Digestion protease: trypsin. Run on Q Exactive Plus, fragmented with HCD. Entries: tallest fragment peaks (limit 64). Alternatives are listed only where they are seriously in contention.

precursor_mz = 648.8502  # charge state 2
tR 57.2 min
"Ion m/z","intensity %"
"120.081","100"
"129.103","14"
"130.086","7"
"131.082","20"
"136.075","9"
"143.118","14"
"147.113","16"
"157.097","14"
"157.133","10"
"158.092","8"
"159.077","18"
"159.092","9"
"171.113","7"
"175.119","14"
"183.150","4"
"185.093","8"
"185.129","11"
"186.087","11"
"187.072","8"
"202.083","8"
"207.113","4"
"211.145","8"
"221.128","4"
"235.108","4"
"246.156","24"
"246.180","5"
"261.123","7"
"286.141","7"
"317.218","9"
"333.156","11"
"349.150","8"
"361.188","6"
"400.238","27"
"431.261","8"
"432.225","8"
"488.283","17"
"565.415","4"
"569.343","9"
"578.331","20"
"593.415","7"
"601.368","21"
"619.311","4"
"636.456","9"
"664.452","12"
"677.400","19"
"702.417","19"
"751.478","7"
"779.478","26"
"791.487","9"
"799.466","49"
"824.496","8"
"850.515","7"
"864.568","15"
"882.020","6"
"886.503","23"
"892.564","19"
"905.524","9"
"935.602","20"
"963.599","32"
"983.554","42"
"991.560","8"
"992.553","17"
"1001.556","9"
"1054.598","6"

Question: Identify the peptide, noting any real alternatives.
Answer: SAFSNLVFNAVK [near certain]

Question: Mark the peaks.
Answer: y_1 +K at 147.113 | y_2 +V at 246.180 | y_3 +A at 317.218 | y_4 +N at 431.261 | y_5 +F at 578.331 | y_6 +V at 677.400 | y_9 +SNL at 991.560 | b_2 +SA at 159.077 | y_1-18 at 129.103 | y_1-17 at 130.086 | a_2 at 131.082 | int(FNA) at 333.156 | int(FSN) at 349.150 | int(VFN) at 361.188 | int(VFNA) at 432.225 | Imm-F at 120.081

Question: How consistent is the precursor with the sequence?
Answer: With a calculated m/z of 648.8510, the error comes to -1.2 ppm.